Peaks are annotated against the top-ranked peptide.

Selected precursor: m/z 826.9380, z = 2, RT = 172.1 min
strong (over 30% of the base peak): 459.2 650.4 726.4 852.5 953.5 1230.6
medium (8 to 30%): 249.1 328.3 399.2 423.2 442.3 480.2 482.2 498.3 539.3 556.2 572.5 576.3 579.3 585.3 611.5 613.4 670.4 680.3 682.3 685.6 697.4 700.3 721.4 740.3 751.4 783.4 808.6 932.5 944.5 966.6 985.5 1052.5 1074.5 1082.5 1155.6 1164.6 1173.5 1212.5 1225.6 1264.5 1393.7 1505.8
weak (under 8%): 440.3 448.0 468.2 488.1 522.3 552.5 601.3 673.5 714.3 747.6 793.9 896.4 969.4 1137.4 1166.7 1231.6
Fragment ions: 423.2 = y3 +YLK, 480.2 = y4 +G, 579.3 = y5 +V, 650.4 = y6 +A, 721.4 = y7 +A, 852.5 = y8 +M, 953.5 = y9 +T, 1052.5 = y10 +V, 488.1 = b5, 601.3 = b6 +L, 700.3 = b7 +V, 932.5 = b9 +TM, 1074.5 = b11 +AA, 1173.5 = b12 +V, 1230.6 = b13 +G, 1393.7 = b14 +Y, 468.2 = y9-H2O²⁺, 682.3 = b7-H2O, 783.4 = b8-H2O, 985.5 = b10-H2O, 1155.6 = b12-H2O, 1212.5 = b13-H2O, 1231.6 = b13 M+1
Leading candidate: DASDVLVTMAAVGYLK
Posterior probability: 0.99
Mods: none | Chemical formula: C73H121N17O24S | Calculated monoisotopic mass: 1651.8491 Da | Precursor error: +7.5 ppm | Intensity explained: 44% | Backbone bonds with an ion: 10 of 15 | Stretches of unproven order: D1-V5, L15-K16

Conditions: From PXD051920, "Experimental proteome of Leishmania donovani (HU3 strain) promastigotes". Sample from Leishmania donovani. Mid-log promastigotes lysed in SDS/urea buffer; S-Trap trypsin digestion or short-run SDS-PAGE in-gel digestion with trypsin or chymotrypsin; C18 desalting; nanoLC (180 min gradient, C18) on LTQ-Orbitrap Velos Pro, top-20 DDA with dynamic exclusion. Recorded for this sample: strain: HU3; material: promastigote cells; time: mid-logarithmic growth phase; medium: RPMI with 10% fetal bovine serum and hemin. The digesting enzyme was trypsin. For these measurements the instrument was LTQ Orbitrap Velos. The fragment scans are low resolution (about ±0.5 m/z).